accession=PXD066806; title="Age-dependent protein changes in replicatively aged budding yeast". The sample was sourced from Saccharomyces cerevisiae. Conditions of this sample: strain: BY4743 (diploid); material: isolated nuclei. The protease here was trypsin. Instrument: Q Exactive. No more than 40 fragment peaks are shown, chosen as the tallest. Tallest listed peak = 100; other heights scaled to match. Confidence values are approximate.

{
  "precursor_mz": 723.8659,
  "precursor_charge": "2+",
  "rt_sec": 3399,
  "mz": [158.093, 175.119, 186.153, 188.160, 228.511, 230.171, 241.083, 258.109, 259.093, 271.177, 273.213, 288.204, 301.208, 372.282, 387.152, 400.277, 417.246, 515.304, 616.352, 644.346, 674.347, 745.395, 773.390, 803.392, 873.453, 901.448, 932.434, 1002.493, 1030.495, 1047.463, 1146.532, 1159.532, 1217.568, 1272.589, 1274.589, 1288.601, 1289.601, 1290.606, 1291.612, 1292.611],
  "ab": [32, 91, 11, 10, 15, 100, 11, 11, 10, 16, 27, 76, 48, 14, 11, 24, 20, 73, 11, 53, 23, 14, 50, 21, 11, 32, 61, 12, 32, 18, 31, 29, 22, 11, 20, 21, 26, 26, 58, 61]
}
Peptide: (+229.16)-AVDEEQEELR
Match probability: 99%
PTMs: a TMT 6/10/11-plex tag on the N-terminus
Chemical formula: C57[13C]4H100N15[15N]O24
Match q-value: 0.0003
From protein: U3 small nucleolar RNA-associated protein 20 (UTP20, P35194)
Measured neutral mass: 1445.717 Da
Order not shown by the fragments: none
Assignments:
ion	m/z
whole tag	230.171
y(1)	175.119
y(2)	288.204
b(3)	515.304
y(7)	932.434
b(4)	644.346
b(5)	773.390
b(1)	301.208
b(7)	1030.495
b(6)	901.448
y(1)-17	158.093
y(9)	1146.532
b(8)	1159.532
a(1)	273.213
b(2)	400.277
y(5)	674.347
y(6)	803.392
y(3)	417.246
y(8)	1047.463
y(2)-17	271.177
a(5)	745.395
a(2)	372.282
a(7)	1002.493
a(6)	873.453
internal EEQ	387.152
internal EQ	258.109
a(4)	616.352
internal EE-18	241.083
internal EE	259.093